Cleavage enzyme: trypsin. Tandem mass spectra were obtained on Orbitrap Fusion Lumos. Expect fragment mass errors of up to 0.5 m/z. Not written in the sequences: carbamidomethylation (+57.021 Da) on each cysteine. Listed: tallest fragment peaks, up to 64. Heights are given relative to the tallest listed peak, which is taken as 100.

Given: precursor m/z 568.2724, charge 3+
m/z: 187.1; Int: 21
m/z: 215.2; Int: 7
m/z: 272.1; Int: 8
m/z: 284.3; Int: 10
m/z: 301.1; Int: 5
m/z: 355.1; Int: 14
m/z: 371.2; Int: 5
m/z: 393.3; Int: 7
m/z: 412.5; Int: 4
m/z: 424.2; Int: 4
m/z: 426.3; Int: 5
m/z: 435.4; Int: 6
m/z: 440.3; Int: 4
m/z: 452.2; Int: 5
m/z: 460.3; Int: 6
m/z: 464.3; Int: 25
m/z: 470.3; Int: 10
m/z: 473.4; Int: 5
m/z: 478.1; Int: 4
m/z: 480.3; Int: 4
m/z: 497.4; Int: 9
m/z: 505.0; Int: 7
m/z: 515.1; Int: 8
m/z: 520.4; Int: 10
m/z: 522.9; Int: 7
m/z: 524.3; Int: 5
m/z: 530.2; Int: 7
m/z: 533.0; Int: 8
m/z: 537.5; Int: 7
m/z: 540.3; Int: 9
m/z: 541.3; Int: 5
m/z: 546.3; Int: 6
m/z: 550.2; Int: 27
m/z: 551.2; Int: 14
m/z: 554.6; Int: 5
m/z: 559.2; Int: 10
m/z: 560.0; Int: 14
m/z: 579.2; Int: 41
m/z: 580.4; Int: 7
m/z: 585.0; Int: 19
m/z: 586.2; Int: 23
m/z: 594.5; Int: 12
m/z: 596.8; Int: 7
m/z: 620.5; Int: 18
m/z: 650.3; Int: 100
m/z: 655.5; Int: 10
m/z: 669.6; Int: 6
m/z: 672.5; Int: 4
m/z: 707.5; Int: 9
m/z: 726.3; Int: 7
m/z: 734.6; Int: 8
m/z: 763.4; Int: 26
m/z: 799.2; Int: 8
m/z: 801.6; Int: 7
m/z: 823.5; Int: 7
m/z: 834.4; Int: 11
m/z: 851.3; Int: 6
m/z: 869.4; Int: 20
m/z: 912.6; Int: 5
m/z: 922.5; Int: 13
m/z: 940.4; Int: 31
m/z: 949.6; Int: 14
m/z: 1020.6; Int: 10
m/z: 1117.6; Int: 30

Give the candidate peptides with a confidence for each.
DVGAGDAPADAIADAFAR 99%

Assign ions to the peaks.
393.3 [y3+] | 464.3 [y4+] | 579.2 [y5+] | 650.3 [y6+] | 763.4 [y7+] | 834.4 [y8+] | 949.6 [y9+] | 1020.6 [y10+] | 1117.6 [y11+] | 559.2 [y11++] | 215.2 [b2+] | 272.1 [b3+] | 515.1 [b6+] | 869.4 [b10+] | 435.4 [b10++] | 940.4 [b11+] | 620.5 [b14++] | 707.5 [y15-H2O++] | 851.3 [b10-H2O+] | 426.3 [b10-H2O++] | 187.1 [a2+] | 586.2 [b7+ or y12-H2O++] | 580.4 [y5+ 13C]

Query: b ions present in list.
b2, b3, b6, b10, b11 and b14.

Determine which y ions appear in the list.
y3, y4, y5, y6, y7, y8, y9, y10 and y11.